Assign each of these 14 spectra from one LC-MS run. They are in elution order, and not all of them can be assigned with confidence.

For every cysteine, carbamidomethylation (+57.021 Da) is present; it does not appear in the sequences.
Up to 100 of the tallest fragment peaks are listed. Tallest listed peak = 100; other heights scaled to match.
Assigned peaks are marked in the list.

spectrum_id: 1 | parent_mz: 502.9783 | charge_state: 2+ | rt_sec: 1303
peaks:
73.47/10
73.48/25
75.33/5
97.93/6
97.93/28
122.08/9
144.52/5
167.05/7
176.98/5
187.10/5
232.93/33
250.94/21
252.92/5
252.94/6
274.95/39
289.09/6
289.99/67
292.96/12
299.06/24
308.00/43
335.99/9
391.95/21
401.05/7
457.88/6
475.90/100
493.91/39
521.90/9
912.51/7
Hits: no reliable match

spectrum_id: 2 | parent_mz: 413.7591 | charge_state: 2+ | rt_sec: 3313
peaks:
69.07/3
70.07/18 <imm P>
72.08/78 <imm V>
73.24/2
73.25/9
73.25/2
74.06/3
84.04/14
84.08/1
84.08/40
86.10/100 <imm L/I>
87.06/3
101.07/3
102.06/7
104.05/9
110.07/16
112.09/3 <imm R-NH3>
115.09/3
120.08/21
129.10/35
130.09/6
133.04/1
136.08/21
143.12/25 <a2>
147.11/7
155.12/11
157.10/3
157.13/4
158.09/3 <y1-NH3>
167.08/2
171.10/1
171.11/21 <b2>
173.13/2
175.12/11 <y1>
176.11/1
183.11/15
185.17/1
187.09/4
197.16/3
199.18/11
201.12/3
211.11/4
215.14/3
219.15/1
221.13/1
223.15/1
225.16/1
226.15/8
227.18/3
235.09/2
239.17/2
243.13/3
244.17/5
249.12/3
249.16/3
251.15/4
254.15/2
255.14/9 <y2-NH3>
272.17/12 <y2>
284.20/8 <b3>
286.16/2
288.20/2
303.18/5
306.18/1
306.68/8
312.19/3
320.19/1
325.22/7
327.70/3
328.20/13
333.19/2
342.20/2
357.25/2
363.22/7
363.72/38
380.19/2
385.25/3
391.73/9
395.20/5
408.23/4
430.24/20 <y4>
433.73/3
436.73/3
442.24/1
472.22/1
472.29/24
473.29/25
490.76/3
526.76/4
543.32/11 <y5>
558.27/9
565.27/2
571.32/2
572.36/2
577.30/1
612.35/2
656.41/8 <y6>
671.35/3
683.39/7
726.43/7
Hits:
1) AVLISAPR, probability 0.45

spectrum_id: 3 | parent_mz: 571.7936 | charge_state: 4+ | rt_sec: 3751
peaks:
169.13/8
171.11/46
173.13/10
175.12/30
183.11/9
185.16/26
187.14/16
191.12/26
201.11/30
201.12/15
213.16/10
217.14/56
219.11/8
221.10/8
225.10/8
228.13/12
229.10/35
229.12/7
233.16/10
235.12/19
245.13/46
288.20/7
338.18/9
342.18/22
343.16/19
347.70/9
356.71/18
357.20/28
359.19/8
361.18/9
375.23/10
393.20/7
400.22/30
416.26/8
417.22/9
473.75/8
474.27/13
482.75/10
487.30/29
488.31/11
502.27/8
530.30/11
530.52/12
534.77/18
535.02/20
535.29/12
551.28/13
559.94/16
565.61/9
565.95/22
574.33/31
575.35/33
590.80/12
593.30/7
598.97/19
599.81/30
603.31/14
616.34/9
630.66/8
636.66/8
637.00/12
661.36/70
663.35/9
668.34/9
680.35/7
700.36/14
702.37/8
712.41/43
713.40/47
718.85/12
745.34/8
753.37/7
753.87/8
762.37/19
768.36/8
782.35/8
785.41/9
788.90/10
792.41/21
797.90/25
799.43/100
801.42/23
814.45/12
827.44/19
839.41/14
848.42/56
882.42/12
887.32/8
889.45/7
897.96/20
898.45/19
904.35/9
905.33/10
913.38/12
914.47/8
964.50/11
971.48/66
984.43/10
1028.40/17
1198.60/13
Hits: none found

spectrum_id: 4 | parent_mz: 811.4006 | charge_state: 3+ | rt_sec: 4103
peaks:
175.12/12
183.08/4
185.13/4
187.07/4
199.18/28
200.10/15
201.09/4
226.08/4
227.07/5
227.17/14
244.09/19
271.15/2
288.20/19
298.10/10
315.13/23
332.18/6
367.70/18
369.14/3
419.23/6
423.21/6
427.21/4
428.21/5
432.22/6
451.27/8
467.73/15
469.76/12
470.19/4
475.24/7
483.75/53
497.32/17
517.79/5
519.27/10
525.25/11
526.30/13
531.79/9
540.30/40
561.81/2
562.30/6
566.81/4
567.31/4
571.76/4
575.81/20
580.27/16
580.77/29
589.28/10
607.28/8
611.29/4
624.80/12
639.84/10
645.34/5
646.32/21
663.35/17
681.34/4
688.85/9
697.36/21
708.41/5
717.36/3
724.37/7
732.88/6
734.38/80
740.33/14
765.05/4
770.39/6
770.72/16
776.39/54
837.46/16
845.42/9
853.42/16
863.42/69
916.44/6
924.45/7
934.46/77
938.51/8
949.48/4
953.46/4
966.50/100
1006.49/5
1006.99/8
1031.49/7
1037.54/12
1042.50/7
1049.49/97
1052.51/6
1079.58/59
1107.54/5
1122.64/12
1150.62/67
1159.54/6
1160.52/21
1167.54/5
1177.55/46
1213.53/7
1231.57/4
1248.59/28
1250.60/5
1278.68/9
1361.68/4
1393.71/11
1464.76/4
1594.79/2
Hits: unidentified

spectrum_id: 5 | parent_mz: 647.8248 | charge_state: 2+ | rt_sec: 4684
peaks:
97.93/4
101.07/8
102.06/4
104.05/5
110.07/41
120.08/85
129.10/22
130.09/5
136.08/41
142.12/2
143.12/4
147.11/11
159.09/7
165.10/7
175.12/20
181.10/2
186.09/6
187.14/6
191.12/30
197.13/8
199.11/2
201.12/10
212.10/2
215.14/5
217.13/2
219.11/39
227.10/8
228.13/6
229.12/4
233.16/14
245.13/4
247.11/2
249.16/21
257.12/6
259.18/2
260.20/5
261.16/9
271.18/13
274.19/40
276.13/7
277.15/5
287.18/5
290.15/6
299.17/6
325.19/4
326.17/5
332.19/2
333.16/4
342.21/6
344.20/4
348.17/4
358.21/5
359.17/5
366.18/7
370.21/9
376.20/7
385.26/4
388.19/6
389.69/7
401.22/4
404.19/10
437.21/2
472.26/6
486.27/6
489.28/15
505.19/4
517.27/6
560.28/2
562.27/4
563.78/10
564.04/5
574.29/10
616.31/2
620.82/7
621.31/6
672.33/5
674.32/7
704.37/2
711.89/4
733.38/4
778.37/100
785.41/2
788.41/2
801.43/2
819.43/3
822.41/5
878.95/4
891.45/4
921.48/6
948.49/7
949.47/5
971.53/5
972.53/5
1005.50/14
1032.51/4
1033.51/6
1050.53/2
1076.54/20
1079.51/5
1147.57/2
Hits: none found

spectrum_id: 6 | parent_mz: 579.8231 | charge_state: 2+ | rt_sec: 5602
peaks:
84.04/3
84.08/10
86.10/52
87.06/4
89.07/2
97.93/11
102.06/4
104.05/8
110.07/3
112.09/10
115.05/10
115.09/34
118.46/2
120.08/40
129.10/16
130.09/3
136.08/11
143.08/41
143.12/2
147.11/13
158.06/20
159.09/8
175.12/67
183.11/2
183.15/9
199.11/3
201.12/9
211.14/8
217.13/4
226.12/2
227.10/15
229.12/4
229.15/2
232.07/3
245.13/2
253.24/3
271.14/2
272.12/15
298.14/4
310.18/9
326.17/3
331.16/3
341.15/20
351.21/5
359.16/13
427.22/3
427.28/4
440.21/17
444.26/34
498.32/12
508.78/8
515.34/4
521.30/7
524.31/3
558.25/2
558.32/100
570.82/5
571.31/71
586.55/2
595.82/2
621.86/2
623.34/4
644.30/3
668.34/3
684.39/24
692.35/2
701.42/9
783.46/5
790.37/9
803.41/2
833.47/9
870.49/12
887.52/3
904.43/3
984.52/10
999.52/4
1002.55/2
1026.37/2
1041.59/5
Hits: unassigned

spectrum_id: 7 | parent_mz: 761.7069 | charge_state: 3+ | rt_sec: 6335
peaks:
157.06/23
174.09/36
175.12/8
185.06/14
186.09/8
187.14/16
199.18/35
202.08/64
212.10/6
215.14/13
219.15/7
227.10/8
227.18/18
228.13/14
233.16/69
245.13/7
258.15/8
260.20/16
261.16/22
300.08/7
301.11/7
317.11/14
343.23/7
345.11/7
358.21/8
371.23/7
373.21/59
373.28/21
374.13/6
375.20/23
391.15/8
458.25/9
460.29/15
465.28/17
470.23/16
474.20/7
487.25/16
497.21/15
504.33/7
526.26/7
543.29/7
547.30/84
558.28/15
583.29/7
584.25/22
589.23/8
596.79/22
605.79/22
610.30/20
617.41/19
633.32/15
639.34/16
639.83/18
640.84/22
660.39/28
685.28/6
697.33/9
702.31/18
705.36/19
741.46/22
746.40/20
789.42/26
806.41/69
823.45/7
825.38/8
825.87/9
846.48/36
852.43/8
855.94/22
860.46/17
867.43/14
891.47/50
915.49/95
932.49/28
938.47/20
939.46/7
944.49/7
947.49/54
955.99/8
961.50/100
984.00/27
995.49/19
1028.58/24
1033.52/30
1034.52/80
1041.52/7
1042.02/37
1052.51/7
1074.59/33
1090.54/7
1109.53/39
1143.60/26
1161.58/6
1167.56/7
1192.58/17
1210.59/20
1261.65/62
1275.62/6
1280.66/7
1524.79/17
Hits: none found

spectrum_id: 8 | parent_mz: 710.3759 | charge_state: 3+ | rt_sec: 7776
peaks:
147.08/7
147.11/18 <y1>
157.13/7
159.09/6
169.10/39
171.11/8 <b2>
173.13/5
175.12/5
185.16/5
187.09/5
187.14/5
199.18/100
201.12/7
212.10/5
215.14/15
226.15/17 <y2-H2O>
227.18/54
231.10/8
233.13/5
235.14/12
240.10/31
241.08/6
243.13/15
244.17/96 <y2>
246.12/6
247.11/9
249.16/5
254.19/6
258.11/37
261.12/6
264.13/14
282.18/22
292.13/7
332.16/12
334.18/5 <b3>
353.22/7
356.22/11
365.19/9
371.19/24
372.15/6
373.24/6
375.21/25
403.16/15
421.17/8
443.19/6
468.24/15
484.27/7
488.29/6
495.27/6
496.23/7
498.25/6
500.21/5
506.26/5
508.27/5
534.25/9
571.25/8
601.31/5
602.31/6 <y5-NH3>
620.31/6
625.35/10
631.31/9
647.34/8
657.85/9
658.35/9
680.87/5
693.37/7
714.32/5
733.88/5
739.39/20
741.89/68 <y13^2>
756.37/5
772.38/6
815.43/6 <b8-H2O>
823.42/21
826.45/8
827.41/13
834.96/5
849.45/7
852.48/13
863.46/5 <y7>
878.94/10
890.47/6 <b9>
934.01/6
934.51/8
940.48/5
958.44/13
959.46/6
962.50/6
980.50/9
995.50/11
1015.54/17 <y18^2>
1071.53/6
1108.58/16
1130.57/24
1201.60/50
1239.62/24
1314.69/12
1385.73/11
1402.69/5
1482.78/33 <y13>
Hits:
1) VAYVTLADGTFKFPDLFPK, probability 0.65

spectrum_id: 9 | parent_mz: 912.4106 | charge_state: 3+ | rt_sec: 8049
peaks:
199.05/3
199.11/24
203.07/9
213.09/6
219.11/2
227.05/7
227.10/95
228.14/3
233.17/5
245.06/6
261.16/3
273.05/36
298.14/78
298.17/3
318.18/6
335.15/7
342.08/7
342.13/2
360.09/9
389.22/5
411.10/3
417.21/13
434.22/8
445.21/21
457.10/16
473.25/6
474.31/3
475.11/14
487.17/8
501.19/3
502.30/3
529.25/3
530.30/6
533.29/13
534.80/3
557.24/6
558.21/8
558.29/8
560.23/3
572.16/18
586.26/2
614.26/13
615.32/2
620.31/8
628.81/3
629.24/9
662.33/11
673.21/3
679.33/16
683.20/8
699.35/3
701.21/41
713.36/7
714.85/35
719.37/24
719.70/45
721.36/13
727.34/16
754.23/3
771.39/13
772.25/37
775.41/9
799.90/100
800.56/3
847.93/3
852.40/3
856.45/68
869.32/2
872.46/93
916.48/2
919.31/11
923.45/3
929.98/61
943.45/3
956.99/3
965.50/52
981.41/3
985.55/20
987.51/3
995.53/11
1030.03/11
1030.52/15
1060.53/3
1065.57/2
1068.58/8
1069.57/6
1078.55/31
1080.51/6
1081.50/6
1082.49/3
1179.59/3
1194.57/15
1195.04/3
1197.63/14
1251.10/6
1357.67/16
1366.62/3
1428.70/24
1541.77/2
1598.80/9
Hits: no peptide assigned

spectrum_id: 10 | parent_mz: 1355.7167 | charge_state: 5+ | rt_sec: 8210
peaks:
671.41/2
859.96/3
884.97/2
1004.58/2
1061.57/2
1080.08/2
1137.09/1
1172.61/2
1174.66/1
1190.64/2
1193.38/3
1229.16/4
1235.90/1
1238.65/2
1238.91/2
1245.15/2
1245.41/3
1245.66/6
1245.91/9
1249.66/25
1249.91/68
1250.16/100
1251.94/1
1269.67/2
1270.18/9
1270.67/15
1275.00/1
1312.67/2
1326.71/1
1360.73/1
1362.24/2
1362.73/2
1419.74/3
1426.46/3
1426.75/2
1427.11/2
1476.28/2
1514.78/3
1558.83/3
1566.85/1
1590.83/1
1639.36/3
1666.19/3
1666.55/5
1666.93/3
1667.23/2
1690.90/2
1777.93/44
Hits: unknown

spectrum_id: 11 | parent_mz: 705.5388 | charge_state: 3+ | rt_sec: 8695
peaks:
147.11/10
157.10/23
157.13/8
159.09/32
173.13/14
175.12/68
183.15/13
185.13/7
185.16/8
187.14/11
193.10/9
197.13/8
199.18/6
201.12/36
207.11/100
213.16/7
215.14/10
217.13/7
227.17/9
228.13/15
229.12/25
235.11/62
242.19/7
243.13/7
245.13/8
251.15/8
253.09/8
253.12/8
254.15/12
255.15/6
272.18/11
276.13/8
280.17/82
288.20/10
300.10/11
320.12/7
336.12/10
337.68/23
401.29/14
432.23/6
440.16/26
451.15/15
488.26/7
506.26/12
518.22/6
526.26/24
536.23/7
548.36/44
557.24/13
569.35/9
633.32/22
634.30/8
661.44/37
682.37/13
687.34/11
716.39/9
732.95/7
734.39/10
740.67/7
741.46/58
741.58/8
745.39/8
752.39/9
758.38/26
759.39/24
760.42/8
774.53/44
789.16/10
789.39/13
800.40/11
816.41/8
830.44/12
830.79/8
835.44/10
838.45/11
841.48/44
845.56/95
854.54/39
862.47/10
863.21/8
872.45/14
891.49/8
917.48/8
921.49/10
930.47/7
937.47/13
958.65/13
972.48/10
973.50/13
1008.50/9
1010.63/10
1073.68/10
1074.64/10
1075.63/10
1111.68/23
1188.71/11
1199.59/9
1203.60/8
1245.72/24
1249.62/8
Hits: unknown

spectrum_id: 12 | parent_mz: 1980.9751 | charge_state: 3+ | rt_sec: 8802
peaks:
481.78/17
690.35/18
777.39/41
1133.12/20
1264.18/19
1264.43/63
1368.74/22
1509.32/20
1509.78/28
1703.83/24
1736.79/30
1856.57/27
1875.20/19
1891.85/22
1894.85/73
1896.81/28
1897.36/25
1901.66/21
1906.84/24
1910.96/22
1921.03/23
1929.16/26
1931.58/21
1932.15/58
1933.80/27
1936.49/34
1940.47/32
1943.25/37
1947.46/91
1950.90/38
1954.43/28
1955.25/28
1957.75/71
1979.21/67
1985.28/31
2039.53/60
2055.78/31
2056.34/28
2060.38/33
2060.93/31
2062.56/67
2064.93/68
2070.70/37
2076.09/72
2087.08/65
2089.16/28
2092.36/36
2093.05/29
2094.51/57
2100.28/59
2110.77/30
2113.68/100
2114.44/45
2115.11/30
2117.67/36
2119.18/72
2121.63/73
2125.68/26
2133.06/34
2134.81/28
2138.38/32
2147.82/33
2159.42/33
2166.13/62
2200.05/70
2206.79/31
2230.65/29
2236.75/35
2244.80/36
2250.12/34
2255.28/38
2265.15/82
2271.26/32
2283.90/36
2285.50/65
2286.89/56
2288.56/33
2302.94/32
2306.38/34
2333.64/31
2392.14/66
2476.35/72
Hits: unknown

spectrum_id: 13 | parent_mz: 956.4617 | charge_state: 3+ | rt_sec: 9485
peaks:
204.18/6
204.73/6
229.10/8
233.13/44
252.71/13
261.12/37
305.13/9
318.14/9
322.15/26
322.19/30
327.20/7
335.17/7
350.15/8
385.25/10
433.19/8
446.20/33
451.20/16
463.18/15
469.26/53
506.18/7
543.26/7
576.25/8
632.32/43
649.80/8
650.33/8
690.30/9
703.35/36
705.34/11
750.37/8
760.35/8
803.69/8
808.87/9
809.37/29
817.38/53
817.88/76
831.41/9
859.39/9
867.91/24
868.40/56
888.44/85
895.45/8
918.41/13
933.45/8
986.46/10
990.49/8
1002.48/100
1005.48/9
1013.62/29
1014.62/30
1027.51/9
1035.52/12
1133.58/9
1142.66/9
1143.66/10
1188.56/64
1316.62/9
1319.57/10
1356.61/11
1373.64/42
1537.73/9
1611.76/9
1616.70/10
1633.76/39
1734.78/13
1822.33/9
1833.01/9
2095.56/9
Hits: unidentified

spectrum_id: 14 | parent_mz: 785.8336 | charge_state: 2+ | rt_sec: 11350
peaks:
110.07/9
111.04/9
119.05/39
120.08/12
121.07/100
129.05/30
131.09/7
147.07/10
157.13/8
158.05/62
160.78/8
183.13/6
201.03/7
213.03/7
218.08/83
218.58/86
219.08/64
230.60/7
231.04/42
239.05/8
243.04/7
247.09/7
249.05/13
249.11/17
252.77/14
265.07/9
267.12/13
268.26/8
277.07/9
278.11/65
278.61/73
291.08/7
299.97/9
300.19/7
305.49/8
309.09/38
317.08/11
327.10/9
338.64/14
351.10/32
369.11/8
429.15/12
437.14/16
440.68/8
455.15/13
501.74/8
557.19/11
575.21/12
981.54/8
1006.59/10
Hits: no reliable match

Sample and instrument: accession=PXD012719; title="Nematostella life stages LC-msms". The sample was sourced from Nematostella vectensis. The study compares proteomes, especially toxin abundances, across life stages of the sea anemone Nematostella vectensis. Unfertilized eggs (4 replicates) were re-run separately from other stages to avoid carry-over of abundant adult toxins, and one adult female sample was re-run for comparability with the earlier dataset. The proteins were cleaved with trypsin. Instrument and fragmentation method: Q Exactive, HCD.